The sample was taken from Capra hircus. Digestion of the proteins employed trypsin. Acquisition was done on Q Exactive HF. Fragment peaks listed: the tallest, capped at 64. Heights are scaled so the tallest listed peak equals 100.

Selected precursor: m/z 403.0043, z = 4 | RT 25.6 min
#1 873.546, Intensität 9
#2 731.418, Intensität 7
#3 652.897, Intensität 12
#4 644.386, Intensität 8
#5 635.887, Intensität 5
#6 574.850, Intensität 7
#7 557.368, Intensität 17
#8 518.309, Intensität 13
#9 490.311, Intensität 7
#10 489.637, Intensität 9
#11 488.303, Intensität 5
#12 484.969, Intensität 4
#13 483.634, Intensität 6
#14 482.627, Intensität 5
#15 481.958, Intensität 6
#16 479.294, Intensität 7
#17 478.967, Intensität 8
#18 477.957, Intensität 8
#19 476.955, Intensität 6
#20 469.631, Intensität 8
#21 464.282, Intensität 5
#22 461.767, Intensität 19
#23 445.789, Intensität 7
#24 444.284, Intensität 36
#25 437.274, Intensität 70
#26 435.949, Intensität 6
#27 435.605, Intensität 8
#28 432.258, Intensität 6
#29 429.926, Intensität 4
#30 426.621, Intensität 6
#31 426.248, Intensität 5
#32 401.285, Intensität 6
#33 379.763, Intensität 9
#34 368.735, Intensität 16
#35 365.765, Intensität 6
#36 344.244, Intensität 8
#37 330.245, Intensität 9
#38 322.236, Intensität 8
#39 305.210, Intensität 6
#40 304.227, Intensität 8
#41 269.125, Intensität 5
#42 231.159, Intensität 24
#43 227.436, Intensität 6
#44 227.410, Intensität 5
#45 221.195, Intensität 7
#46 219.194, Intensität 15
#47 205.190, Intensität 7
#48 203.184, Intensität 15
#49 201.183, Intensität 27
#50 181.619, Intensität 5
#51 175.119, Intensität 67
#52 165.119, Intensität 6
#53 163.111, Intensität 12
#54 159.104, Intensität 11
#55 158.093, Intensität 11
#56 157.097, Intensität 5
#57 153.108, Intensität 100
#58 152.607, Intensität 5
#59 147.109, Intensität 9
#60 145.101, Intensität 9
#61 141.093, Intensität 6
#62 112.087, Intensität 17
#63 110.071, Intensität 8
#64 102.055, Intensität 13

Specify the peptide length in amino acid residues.
Number of residues: 8.

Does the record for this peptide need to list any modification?
Yes, an iTRAQ 8-plex tag on the N-terminus and an iTRAQ 8-plex tag on K6.

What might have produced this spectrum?
[iTRAQ8plex]-RLLADK[iTRAQ8plex]ER (0.99)

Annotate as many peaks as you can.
{"102.055": "Imm-E", "112.087": "Imm-R-NH3", "158.093": "y1-NH3", "175.119": "y1", "231.159": "b1 2+", "305.210": "cleaved tag", "344.244": "b3 2+", "368.735": "y3 2+", "379.763": "b4 2+", "426.248": "y4 2+", "435.949": "b6 3+", "437.274": "b5 2+", "461.767": "y5 2+", "478.967": "b7 3+", "518.309": "y6 2+", "557.368": "b2-NH3", "574.850": "y7 2+", "873.546": "b5"}

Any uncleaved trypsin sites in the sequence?
Cleavage did not occur after R1 and K6; the total is 2.

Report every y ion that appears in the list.
y1, y3, y4, y5, y6 and y7.

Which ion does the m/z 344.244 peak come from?
The peak at m/z 344.244 is assigned to b3 2+, which represents the first 3 residues (RLL), charge 2+.